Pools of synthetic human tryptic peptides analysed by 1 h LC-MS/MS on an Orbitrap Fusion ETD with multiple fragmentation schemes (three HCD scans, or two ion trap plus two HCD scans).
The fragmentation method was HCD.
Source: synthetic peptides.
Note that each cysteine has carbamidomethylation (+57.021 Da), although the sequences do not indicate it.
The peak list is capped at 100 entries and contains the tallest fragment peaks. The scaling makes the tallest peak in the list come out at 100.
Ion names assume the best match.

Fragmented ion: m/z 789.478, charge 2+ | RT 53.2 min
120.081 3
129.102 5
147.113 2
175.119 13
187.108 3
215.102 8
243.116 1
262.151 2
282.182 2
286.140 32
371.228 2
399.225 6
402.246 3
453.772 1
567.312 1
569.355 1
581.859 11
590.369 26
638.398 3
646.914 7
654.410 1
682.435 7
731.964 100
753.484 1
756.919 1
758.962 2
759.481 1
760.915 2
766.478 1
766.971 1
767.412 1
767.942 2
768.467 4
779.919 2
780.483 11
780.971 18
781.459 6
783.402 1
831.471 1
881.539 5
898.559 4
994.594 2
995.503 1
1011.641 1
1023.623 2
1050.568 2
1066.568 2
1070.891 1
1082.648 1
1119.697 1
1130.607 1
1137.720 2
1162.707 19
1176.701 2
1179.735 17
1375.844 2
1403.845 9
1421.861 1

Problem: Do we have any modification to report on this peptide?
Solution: None.

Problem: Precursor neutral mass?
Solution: 1576.941 Da, obtained as 2 × (m/z − 1.00728).

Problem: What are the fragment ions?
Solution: 175.119 is y_1 | 187.108 is a_2 | 215.102 is b_2 | 282.182 is ALP internal | 286.140 is b_3 | 371.228 is a_4 | 399.225 is b_4 | 402.246 is y_4 | 567.312 is b_6 | 581.859 is y_12-NH3(2+) | 590.369 is y_12(2+) | 638.398 is y_13-NH3(2+) | 646.914 is y_13(2+) | 654.410 is y_6-NH3 | 682.435 is y_14(2+) | 731.964 is y_15(2+) | 780.971 is prec-NH3(2+) | 881.539 is y_9-NH3 | 898.559 is y_9 | 1011.641 is y_10 | 1162.707 is y_12-NH3 | 1176.701 is b_12 | 1179.735 is y_12 | 1375.844 is a_15 | 1403.845 is b_15

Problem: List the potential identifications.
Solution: DVALPALGAVLRGAVR - very strong, 99%

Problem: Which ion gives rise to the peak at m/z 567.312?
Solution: The ion observed at m/z 567.312 is b_6. It represents the first 6 residues (DVALPA), charge 1+.

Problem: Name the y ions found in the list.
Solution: y1, y4, y9, y10, y12, y13, y14 and y15.

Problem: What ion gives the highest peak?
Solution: The peak at m/z 731.964 comes from y_15(2+), that is, the last 15 residues (VALPALGAVLRGAVR), charge 2+.